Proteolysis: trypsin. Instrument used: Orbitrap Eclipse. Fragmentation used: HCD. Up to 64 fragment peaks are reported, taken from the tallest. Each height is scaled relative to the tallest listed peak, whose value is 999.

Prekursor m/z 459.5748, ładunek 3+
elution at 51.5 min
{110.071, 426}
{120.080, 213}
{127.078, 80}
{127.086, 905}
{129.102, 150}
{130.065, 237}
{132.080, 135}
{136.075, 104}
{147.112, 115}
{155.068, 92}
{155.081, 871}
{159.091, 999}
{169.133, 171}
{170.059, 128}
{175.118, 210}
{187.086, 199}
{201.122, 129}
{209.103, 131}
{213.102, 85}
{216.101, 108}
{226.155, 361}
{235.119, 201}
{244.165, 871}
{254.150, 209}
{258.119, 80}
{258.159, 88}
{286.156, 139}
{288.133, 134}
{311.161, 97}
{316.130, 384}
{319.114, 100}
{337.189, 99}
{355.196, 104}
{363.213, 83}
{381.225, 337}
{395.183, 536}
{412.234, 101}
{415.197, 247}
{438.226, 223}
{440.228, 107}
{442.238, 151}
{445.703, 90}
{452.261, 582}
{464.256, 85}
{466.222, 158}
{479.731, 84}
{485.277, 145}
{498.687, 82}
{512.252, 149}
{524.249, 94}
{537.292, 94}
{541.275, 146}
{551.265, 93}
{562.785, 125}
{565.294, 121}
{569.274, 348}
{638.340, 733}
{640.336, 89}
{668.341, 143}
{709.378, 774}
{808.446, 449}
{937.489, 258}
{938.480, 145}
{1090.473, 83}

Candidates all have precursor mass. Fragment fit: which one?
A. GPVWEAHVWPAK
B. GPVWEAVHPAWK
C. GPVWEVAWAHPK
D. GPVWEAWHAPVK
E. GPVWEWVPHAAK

C; GPVWEVAWAHPK. Matched b and y fragment ions: 7 for A, 8 for B, 14 for C, 7 for D and 7 for E.

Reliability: confident, 98%
Fragment ions: {"imm(H)": 110.071, "a2+": 127.086, "y1-H2O+": 129.102, "y1+": 147.112, "b2+": 155.081, "imm(W)": 159.091, "internal-AH": 209.103, "a3+": 226.155, "internal-HP": 235.119, "y2+": 244.165, "b3+": 254.150, "internal-VW-CO": 258.159, "internal-VW": 286.156, "internal-WE-CO": 288.133, "y5-NH3++": 311.161, "internal-WE": 316.130, "y6++": 355.196, "y3-H2O+": 363.213, "y3+": 381.225, "internal-WAH": 395.183, "a4+": 412.234, "internal-VWE": 415.197, "b4+": 440.228, "y4+": 452.261, "internal-AWAH": 466.222, "internal-PVWE": 512.252, "a5+": 541.275, "b5-H2O+": 551.265, "b5+": 569.274, "y5+": 638.340, "b6+": 668.341, "y6+": 709.378, "y7+": 808.446, "y8+": 937.489}